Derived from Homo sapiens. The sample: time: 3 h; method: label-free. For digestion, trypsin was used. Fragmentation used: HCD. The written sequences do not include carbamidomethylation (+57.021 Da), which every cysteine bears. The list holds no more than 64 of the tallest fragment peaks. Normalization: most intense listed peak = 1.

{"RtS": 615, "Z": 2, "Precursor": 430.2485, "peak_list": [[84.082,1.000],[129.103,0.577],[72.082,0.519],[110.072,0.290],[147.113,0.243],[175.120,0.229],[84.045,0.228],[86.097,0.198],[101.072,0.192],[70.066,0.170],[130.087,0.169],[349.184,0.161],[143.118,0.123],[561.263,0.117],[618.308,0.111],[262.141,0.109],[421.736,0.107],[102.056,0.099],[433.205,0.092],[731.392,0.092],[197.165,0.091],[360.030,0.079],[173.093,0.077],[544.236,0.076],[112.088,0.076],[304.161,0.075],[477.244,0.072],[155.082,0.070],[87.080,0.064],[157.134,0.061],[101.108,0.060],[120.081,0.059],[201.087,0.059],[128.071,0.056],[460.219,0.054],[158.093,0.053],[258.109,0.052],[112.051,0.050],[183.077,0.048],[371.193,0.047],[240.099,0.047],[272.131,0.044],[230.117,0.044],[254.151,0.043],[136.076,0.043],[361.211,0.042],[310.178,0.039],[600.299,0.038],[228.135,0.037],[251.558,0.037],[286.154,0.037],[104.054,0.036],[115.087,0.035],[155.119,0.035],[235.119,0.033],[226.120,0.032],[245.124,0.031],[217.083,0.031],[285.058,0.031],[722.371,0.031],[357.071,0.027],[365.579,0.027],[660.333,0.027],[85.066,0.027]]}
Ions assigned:
147.113	y1
262.141	y2
361.211	y3
618.308	y5
731.392	y6
129.103	y1-H2O
130.087	y1-NH3
600.299	y5-H2O
101.108	a1
421.736	p-NH3++
371.193	internal IEQ
72.082	imm. V
84.045	imm. E-H2O
84.082	imm. K-NH3
86.097	imm. L/I
101.072	imm. Q
102.056	imm. E
Proposed peptide: KIEQVDK
Confidence in the match: probable, 95%
Monoisotopic mass: 858.4811 Da
Mass error: +1.6 ppm
Share of listed intensity explained: 55%
Organism: Homo sapiens